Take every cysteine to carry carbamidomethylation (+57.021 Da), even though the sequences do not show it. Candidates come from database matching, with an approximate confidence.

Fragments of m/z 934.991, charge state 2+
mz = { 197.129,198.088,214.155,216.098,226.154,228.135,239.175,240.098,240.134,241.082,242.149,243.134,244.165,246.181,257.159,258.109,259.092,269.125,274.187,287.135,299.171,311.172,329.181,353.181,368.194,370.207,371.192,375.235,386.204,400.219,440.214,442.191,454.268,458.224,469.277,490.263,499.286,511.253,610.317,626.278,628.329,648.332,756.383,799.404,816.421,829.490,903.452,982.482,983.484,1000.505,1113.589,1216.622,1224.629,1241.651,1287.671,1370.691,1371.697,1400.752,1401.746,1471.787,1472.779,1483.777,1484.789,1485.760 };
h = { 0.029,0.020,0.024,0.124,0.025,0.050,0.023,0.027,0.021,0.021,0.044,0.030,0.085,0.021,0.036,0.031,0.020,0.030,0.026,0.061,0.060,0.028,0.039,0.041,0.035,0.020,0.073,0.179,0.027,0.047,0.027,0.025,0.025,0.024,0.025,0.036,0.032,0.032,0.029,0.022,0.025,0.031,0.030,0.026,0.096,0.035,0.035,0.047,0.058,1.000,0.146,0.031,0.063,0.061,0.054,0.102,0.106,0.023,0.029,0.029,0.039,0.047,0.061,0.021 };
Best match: VASQLEQLPSPASADTVR [high]
PTMs: none; Chemical formula: C79H133N23O29; Calculated monoisotopic mass: 1867.9640 Da; Intensity explained: 80%; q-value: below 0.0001; Protein match: EF-hand domain-containing protein (LMXM_06_0220, E9AKQ0); Protein positions: 39-56; Organism: Leishmania mexicana; Neutral mass: 1867.967 Da
Peak identities:
- 198.088: internal SQ-18
- 214.155: internal QL-28
- 216.098: internal SQ
- 240.098: internal EQ-18
- 240.134: b3-18
- 242.149: internal QL
- 243.134: internal LE
- 257.159: y2-17
- 258.109: internal EQ
- 269.125: internal ASQ-18
- 274.187: y2
- 287.135: internal ASQ
- 311.172: internal SQL-18
- 329.181: internal SQL
- 353.181: internal PSPA
- 368.194: b4-18
- 371.192: internal QLE
- 375.235: y3
- 386.204: b4
- 400.219: internal ASQL
- 440.214: internal PSPAS
- 442.191: internal PASAD
- 458.224: internal SQLE
- 490.263: y4
- 499.286: b5
- 511.253: internal PSPASA
- 610.317: b6-18
- 628.329: b6
- 648.332: y6
- 756.383: b7
- 816.421: y8
- 903.452: y9
- 983.484: y10-17
- 1000.505: y10
- 1113.589: y11
- 1224.629: y12-17
- 1241.651: y12
- 1370.691: y13
- 1371.697: y13 isotope
- 1483.777: y14
- 1484.789: y14 isotope

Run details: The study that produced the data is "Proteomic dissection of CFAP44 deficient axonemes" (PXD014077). The sample is from Leishmania mexicana MHOM/GT/2001/U1103. Sample details: strain: MHOM/GT/2001/U1103 Cas9 T7; material: flagellar skeletons (axonemes) of promastigotes; genotype: parental (Cas9 T7); extract: detergent- and salt-insoluble flagellar skeleton fraction. The protease here was trypsin. Acquisition details: instrument Q Exactive, fragmentation HCD.